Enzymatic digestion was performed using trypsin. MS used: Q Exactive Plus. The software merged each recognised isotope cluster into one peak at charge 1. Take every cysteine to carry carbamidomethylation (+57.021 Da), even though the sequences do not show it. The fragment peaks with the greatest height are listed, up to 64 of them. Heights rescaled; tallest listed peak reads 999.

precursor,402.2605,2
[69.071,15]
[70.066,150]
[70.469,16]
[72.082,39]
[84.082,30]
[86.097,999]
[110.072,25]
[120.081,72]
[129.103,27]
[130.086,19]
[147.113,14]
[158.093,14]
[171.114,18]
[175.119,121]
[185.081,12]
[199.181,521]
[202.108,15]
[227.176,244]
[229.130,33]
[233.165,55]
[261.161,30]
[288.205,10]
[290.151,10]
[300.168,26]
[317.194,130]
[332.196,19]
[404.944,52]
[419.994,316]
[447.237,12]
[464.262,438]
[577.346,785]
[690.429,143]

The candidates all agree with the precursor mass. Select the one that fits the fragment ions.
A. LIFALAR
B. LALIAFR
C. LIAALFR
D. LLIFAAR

D fits best. Count the b and y ions that match: 4 for A, 2 for B, 4 for C and 6 for D.

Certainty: 0.90
Runners-up: ILLFAAR 0.10
Peak labels (top candidate):
175.119 y1
317.194 y3
464.262 y4
577.346 y5
690.429 y6
227.176 b2
158.093 y1-NH3
229.130 y2-NH3
300.168 y3-NH3
447.237 y4-NH3
199.181 a2
233.165 internal-IF-CO
261.161 internal-IF
290.151 internal-FAA
332.196 internal-IFA
86.097 imm L/I
120.081 imm F